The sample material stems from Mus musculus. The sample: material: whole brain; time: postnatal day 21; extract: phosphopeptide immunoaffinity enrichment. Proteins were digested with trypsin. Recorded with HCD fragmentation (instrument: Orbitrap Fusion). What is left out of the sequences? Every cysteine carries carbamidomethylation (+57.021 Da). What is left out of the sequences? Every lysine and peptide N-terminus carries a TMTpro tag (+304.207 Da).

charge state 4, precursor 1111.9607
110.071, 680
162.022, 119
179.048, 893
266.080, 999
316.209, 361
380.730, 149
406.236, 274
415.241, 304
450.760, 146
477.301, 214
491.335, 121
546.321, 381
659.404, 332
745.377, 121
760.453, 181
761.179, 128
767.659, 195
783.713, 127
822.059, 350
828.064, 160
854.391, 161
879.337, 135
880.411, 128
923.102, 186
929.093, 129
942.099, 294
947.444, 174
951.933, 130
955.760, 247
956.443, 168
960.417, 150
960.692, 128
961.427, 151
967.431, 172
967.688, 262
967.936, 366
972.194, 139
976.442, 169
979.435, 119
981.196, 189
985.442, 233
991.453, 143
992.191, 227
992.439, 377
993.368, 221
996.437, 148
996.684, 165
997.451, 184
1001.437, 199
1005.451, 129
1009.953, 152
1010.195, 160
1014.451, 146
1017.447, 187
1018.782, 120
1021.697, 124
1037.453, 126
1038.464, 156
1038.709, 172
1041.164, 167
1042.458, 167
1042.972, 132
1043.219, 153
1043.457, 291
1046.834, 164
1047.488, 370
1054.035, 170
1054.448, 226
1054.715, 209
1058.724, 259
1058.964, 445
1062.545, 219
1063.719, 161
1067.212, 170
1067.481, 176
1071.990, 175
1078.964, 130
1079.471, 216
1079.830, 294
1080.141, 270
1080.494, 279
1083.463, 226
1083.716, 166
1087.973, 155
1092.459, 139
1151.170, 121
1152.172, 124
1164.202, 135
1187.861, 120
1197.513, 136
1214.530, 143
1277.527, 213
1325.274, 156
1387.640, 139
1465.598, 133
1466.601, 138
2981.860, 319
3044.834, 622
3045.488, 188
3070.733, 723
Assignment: TAS[+79.9663]LTS[+79.9663]ASSVDGSRPQPCAHSDSSEGMGQVNHTM[+15.9949]EVSC 40% or TAS[+79.9663]LTSAS[+79.9663]SVDGSRPQPCAHSDSSEGMGQVNHTM[+15.9949]EVSC 20% or TAS[+79.9663]LTSASS[+79.9663]VDGSRPQPCAHSDSSEGMGQVNHTM[+15.9949]EVSC 15% or TAS[+79.9663]LTSASSVDGS[+79.9663]RPQPCAHSDSSEGMGQVNHTM[+15.9949]EVSC 5%
Observed mass: 4443.814 Da
Labelled peaks for the leading candidate:
179.048: y1
266.080: y2
879.337: y7
993.368: y8
1092.459: y9
1277.527: y11
1465.598: y13
477.301: b2
1005.451: b16++
546.321: b3-H3PO4
659.404: b4-H3PO4
760.453: b5-H3PO4
1466.601: b11-H2O
996.437: b16-H2O++
110.071: Imm-H